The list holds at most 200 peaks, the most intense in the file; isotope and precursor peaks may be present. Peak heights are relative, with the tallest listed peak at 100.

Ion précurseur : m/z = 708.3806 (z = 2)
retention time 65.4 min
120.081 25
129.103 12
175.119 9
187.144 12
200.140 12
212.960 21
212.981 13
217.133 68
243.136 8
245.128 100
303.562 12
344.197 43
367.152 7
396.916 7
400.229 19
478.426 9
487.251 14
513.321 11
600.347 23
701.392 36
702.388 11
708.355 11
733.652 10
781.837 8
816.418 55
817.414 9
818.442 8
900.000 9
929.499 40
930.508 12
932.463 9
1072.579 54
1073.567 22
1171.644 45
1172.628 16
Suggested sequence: PFVE[+14.0157]LDTSLPAGR
Certainty: strong, 90%
Modifications: methylation on E4 | Formula: C64H102N16O20 | Calculated monoisotopic mass: 1414.7456 Da | Precursor mass error: +0.7 ppm | Intensity explained: 73% | Neutral mass: 1414.747 Da
Peak annotations: {"120.081": "imm. F", "175.119": "y1+", "217.133": "a2+", "243.136": "int(VE[+14.0157])", "245.128": "b2+", "344.197": "b3+", "400.229": "y4+", "487.251": "b4+", "513.321": "y5+", "600.347": "b5+", "701.392": "y7+", "816.418": "b7+", "817.414": "b7+ isotope", "929.499": "y9+", "930.508": "y9+ isotope", "1072.579": "y10+", "1171.644": "y11+"}

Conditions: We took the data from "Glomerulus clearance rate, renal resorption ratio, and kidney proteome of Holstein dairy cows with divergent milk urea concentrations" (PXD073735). Biological source: Bos taurus. The sample: strain: German Holstein; material: kidney cortex and medulla; medium: total mixed ration, 15% crude protein. Protein digestion was performed with trypsin. Data were collected on Q Exactive HF.